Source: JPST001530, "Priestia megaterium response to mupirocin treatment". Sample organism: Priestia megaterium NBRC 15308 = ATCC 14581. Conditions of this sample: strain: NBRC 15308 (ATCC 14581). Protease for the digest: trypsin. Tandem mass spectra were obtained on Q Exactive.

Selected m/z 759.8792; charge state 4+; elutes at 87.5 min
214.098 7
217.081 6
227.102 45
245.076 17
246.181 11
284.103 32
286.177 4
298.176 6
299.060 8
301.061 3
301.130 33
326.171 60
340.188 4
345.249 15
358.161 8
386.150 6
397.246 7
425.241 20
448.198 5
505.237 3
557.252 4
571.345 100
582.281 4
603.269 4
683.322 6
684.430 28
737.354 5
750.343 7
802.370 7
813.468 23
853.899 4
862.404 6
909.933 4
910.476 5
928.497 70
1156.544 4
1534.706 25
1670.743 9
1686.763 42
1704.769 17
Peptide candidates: {"WNFTAFDKHTSQASTISSVDELPEVVK": "highly likely, 90%"}
Molecular formula: C136H206N34O45
Monoisotopic mass: 3035.4876 Da
Mass error: +0.0 ppm
Cleavages seen: 9 of 26
Organism: Priestia megaterium
Peak assignments:
m/z 246.181: y2 +VK
m/z 345.249: y3 +V
m/z 571.345: y5 +PE
m/z 286.177: y5²⁺
m/z 684.430: y6 +L
m/z 813.468: y7 +E
m/z 928.497: y8 +D
m/z 301.130: b2 +WN
m/z 448.198: b3 +F
m/z 1534.706: b13
m/z 284.103: b2-NH3
m/z 802.370: b14-H2O²⁺
m/z 1704.769: b15-H2O
m/z 909.933: b16-NH3²⁺
m/z 217.081: int(DE-CO)
m/z 227.102: int(PE)
m/z 245.076: int(DE)
m/z 326.171: int(PEV)
m/z 340.188: int(ELP)
m/z 358.161: int(DEL)
m/z 425.241: int(PEVV)